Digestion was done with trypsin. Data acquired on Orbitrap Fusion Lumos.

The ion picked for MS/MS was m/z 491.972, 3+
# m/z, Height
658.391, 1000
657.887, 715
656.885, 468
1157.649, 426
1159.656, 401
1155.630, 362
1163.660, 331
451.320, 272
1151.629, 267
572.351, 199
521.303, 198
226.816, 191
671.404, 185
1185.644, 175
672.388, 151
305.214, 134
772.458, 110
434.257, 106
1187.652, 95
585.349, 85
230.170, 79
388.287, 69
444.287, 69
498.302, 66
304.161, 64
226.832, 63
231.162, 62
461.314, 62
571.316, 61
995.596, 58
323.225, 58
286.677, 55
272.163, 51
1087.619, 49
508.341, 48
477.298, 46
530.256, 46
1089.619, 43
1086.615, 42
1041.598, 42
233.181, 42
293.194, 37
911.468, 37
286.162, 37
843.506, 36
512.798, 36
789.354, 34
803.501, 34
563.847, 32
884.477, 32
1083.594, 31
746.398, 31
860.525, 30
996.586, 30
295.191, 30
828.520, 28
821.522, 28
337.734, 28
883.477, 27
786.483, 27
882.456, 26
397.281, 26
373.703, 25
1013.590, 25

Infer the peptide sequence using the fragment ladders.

Precursor neutral mass is 1472.894 Da (m/z 491.972, charge state 3+).

Beginning at water plus a proton (19.018), read the y ions from the C-terminus:
y1 451.320: +432.302 = K(+304.21)
y3 671.404: +220.084 = a gap that could be G + Y
y4 772.458: +101.054 = T
y6 1013.590: +241.132 = a gap that could be L/I + Q
Last y -> MH+ (whole peptide): 460.31 = R with the terminal +304.21

From a start of one proton (1.007), the b ions read from the N-terminal end:
b1 461.314: +460.307 = R with the terminal +304.21
b(n) 803.501: +342.187 = a gap that could be R + W
b(n) 860.525: +57.024 = G
Whole peptide (MH+, less water) minus the last b ion: 595.37 = a gap that could be K(+304.21) + Y

Across the two ladders, b 860.525 to the complement of y 451.320: 163.06 = Y

That gives (tmtpro)-R[241.132]TGYK(tmtpro); these steps do not settle the rest.

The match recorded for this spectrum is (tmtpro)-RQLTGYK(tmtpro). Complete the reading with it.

241.132: QL, 241.143 by calculation
Calculated mass 1472.896 Da; observed 1472.894 Da.

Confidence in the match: 0.99
Peaks accounted for: 451.320 [y1]; 572.351 [b2-NH3]; 671.404 [y3]; 305.214 [cleaved tag]; 772.458 [y4]; 498.302 [y6-H2O^2]; 231.162 [b1^2]; 461.314 [b1]; 995.596 [y6-H2O]; 286.677 [b2-NH3^2]; 843.506 [b5-NH3]; 803.501 [b4]; 860.525 [b5]; 295.191 [b2^2]; 786.483 [b4-NH3]; 1013.590 [y6]